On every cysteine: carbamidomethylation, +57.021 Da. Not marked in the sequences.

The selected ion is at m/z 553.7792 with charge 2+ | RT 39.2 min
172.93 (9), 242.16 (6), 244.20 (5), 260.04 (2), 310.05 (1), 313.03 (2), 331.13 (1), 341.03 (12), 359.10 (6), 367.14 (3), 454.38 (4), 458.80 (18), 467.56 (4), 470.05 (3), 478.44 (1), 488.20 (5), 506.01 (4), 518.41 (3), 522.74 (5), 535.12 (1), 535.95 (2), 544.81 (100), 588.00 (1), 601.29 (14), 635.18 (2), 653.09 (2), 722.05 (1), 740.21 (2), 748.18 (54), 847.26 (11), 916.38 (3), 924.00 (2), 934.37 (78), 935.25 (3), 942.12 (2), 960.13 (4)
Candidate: TASVFFSGYK
P(correct): 99%
Matched intensity: 91%
Backbone bonds with an ion: 7 of 9
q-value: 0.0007
What each peak is:
m/z 544.81: parent-H2O^2
m/z 934.37: y8
m/z 748.18: y6
m/z 458.80: y8-H2O^2
m/z 601.29: y5
m/z 341.03: b4-H2O
m/z 847.26: y7
m/z 172.93: b2
m/z 242.16: b3-H2O
m/z 359.10: b4
m/z 488.20: b5-H2O
m/z 467.56: y8^2
m/z 960.13: b9
m/z 506.01: b5
m/z 916.38: y8-H2O
m/z 367.14: y3
m/z 935.25: y8 M+1
m/z 942.12: b9-H2O
m/z 740.21: b7
m/z 635.18: b6-H2O
m/z 310.05: y2

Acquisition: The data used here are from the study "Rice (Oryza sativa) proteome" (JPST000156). Sampled organism(s): Oryza sativa. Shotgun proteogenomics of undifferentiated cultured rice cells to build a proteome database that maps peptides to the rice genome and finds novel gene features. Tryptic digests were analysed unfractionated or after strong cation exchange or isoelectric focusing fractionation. Cleaved with trypsin. The mass spectrometer used was LTQ Orbitrap, with CID as the fragmentation method. MS2 resolution: low (0.5 m/z tolerance).